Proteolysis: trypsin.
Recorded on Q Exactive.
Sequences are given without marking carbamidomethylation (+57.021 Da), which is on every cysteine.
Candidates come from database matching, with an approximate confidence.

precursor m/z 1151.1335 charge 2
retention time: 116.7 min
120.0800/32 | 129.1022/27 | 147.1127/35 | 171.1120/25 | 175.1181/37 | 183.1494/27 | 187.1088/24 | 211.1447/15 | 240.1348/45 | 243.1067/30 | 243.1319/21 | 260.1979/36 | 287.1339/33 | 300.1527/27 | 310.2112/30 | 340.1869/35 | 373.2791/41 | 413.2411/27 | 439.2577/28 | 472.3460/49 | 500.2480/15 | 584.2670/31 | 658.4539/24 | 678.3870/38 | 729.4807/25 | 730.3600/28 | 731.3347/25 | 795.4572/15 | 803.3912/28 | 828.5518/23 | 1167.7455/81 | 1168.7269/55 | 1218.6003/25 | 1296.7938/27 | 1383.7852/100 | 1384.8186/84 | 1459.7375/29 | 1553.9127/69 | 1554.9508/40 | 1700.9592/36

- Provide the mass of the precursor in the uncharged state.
  Using (m/z − 1.00728) × 2, the mass is 2300.252 Da.

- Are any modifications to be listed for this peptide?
  The answer is no.

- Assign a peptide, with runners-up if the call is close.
  VSAQNTFGISEPLEVASVVIIK [99%]

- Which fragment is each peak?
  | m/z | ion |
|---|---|
| 120.0800 | imm F |
| 129.1022 | y1-H2O |
| 147.1127 | y1 |
| 171.1120 | int. GI |
| 183.1494 | int. PL-CO |
| 187.1088 | b2 |
| 211.1447 | int. PL |
| 240.1348 | b3-H2O |
| 243.1067 | int. QN |
| 243.1319 | int. LE |
| 260.1979 | y2 |
| 287.1339 | int. SAQ |
| 300.1527 | int. EVA |
| 340.1869 | int. EPL |
| 373.2791 | y3 |
| 413.2411 | int. LEVA |
| 439.2577 | int. PLEV |
| 472.3460 | y4 |
| 500.2480 | b5 |
| 584.2670 | b6-NH3 |
| 658.4539 | y6 |
| 729.4807 | y7 |
| 730.3600 | b7-H2O |
| 731.3347 | b7-NH3 |
| 828.5518 | y8 |
| 1167.7455 | y11 |
| 1296.7938 | y12 |
| 1383.7852 | y13 |
| 1553.9127 | y15 |
| 1700.9592 | y16 |

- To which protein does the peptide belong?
  Titin (Ttn, A0A8I5ZUN3), residues 31123 to 31144.